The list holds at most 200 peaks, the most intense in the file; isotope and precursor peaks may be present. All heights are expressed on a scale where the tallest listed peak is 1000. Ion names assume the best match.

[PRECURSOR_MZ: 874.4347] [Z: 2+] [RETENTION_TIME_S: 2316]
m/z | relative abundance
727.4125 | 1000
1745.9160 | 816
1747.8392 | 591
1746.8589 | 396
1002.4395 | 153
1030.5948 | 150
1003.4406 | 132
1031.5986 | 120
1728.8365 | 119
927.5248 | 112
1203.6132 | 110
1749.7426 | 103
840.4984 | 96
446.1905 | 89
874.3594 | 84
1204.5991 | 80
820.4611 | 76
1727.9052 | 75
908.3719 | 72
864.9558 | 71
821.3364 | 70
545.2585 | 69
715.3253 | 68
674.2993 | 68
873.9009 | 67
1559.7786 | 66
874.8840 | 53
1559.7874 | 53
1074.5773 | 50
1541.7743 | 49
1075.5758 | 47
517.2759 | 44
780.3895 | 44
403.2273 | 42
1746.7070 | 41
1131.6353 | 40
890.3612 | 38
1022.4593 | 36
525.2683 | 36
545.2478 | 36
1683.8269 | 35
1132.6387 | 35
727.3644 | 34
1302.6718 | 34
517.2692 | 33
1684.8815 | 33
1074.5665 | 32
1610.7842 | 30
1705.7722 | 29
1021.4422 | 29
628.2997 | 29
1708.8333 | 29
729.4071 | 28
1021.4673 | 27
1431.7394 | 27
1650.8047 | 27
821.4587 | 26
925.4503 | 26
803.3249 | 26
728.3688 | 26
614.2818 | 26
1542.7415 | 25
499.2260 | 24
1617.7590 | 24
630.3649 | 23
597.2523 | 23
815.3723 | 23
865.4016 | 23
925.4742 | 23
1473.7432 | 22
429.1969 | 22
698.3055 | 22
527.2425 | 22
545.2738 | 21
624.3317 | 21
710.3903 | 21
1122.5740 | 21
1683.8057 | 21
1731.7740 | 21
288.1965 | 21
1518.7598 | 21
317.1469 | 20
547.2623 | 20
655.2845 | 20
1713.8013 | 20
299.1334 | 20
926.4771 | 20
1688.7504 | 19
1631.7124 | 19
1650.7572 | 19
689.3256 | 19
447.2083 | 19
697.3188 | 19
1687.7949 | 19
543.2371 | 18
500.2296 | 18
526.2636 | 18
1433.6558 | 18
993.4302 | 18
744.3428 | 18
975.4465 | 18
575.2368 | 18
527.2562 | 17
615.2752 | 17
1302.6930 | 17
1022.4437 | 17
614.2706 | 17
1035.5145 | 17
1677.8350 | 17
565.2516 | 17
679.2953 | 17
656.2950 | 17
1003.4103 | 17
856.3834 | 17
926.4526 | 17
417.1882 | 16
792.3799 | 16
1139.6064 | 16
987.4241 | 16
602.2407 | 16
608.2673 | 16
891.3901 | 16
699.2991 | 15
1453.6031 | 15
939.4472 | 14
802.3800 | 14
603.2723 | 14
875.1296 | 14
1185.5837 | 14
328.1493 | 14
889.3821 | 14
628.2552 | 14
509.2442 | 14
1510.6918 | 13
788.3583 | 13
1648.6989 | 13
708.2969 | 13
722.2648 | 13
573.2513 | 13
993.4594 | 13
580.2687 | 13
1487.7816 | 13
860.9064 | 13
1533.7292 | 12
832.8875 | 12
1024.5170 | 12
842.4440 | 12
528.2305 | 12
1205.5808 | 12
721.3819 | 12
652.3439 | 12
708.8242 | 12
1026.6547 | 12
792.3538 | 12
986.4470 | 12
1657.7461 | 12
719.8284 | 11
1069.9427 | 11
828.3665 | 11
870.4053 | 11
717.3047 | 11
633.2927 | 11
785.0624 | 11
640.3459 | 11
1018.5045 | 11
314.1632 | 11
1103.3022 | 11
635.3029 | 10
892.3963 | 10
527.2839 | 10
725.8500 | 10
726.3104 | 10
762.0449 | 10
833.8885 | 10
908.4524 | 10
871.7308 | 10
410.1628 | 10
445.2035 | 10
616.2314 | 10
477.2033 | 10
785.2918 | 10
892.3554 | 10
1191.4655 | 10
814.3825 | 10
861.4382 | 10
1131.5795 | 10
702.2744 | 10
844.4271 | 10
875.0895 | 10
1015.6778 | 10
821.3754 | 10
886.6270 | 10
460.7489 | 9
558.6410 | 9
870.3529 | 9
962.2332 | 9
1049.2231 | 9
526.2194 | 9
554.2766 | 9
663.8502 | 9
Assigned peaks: b(3)-H2O (299.1334); b(3) (317.1469); y(3) (403.2273); b(4) (446.1905); internal EM[Oxidation]SI (477.2033); y(4) (517.2759); b(5)-H2O (527.2425); b(5)-NH3 (528.2305); b(5) (545.2585); y(5) (630.3649); b(6) (674.2993); y(6)-NH3 (710.3903); y(6) (727.4125); y(13)^2 (780.3895); b(7)-H2O (803.3249); b(7) (821.3364); y(7) (840.4984); b(8)-H2O (890.3612); b(8) (908.3719); y(8) (927.5248); a(9) (993.4594); b(9) (1021.4422); b(9) iso1 (1022.4437); y(9) (1074.5665); y(10)-CH4SO (1139.6064); y(10)-H2O (1185.5837); y(10) (1203.6132); y(11) (1302.6718); y(13)-H2O (1541.7743); y(13)-NH3 (1542.7415); y(13) (1559.7786)
Match: TSQQ[Deamidated]VEM[Oxidation]SIPINDLR - 99%
Chemical formula: C72H122N20O28S
Calculated mass: 1746.8458 Da
Precursor error: +5.2 ppm
Bond coverage: 11 of 14
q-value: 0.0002

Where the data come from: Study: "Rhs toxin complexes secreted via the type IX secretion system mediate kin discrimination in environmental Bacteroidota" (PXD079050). Biological source: Chryseobacterium nematophagum. Overnight culture supernatants were filtered and proteins precipitated with TCA, then digested with trypsin by FASP. Peptides were run by nanoLC on a C18 Aurora column coupled to a timsTOF HT in DDA-PASEF mode. Recorded for this sample: material: culture supernatant (secreted proteins); time: overnight culture; extract: TCA precipitation. Digestion enzyme: trypsin. Instrument for these spectra: timsTOF HT.